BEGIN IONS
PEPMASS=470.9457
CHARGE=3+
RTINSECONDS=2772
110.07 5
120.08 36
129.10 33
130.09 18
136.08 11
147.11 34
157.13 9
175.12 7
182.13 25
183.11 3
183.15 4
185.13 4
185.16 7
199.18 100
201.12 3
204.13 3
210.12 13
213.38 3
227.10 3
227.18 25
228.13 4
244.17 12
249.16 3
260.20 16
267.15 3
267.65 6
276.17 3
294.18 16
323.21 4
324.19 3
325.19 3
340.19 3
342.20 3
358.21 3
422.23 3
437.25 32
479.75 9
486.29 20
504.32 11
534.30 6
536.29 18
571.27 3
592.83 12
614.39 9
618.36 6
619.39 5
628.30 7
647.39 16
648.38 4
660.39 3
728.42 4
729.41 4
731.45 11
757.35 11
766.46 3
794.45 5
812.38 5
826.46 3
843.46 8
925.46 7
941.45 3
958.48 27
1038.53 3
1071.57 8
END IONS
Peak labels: 147.11 (y_1 +K) | 260.20 (y_2 +I) | 486.29 (y_4 +PE) | 614.39 (y_5 +K) | 729.41 (y_6 +D) | 843.46 (y_7 +N) | 422.23 (y_7^2) | 958.48 (y_8 +D) | 479.75 (y_8^2) | 1071.57 (y_9 +L) | 536.29 (y_9^2) | 592.83 (y_10^2 +I) | 227.18 (b_2 +LI) | 129.10 (y_1-H2O) | 130.09 (y_1-NH3) | 941.45 (y_8-NH3) | 199.18 (a_2) | 227.10 (PE internal) | 340.19 (PEI internal) | 342.20 (ILD internal)
Shortlist:
#1 LIILDNDKPEIK (prob. 0.99)
Matched intensity: 51%
Bond coverage: 9 of 11
Observed mass: 1409.815 Da
Stretches of unproven order: P9-E10

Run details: Sample source (organism): Maribacter sp. MAR_2009_72. Sample details: strain: MAR_2009_72 (DSM 29384); material: cells; medium: HaHa_100V with 0.3 g/L casamino acids; treatment: galactose; dose: 2 g/L; time: harvest at OD600 0.25. Protease used: trypsin. The instrument was Q Exactive HF, and the fragmentation method was HCD.